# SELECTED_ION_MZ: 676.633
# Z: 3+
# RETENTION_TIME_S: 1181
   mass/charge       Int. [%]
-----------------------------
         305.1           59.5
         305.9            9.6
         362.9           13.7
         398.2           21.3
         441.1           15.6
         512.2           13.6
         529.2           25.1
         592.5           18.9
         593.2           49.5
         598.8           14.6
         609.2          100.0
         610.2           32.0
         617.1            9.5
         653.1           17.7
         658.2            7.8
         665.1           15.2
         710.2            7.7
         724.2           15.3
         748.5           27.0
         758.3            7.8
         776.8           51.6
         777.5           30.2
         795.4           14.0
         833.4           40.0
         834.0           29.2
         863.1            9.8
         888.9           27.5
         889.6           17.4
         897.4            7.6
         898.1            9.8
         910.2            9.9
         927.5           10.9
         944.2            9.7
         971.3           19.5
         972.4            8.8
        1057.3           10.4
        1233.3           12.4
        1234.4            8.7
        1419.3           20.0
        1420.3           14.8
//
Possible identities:
#1 AYQLGHEGDFDADPAHER, 99%
Modifications: none
Molecular formula: C87H122N26O31
Calculated mass: 2026.8769 Da
Cleavages seen: 13 of 17
Source protein: Aminopeptidase (Homolog to leucyl aminopeptidase/ aminopeptidase T) (pepB3, Q9HMH0)
Residues: 63-80
Observed mass: 2026.877 Da
Peak labels: y5++ 305.1 | y6++ or b3 362.9 | y7++ 398.2 | y3 441.1 | y4 512.2 | y9++ 529.2 | y16+++ 598.8 | y5 609.2 | y5 M+1 610.2 | b11++ 617.1 | b13++ 710.2 | y6 724.2 | y13++ 748.5 | y14++ 776.8 | y7 795.4 | y15++ 833.4 | b16++ 863.1 | y16++ 897.4 | y8 910.2 | b17++ 927.5 | b9 971.3 | b9 M+1 972.4 | y9 1057.3 | b11 1233.3 | b11 M+1 1234.4

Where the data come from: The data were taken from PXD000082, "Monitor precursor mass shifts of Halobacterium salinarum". Species in the dataset: Halobacterium salinarum and Homo sapiens. The sample: strain: NRC-1; material: gas vesicle-depleted cell lysate; medium: complex Halobacterium medium with trace metals (CM+). Peptides were generated by digestion with trypsin. Instrument = LTQ Orbitrap; fragmentation = CID. Fragment m/z values are accurate only to about 0.5.